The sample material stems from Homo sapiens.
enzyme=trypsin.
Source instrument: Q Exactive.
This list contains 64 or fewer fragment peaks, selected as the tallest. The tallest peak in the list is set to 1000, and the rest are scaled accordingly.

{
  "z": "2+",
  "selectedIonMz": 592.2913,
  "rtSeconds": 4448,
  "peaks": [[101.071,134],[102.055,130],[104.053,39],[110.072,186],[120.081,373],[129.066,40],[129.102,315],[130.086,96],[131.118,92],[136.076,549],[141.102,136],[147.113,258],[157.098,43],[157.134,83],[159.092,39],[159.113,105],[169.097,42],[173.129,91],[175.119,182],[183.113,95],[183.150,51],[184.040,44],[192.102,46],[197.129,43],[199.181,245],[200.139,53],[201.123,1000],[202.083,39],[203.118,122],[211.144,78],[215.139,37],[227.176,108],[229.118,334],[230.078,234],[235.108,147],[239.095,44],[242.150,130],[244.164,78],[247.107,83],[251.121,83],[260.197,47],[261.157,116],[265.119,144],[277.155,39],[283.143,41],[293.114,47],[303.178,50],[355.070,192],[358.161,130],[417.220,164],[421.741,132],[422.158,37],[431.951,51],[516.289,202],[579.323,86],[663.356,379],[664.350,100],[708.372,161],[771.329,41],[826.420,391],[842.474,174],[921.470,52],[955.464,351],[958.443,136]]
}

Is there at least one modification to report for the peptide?
No, none to report.

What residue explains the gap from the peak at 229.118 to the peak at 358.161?
Taking the difference yields 129.043, in agreement with glutamate (E), residue mass 129.043.

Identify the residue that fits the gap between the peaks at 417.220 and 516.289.
A residue mass of 99.068, that of valine (V), matches the observed gap of 99.069.

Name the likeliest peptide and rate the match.
DIEYFVNQR, confident

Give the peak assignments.
201.12: a2, 136.08: imm. Y, 826.42: y6, 663.36: y5, 120.08: imm. F, 955.46: y7, 229.12: b2, 516.29: y4, 175.12: y1, 417.22: y3, 265.12: internal EY-CO, 101.07: imm. Q, 102.06: imm. E, 358.16: b3, 303.18: y2, 293.11: internal EY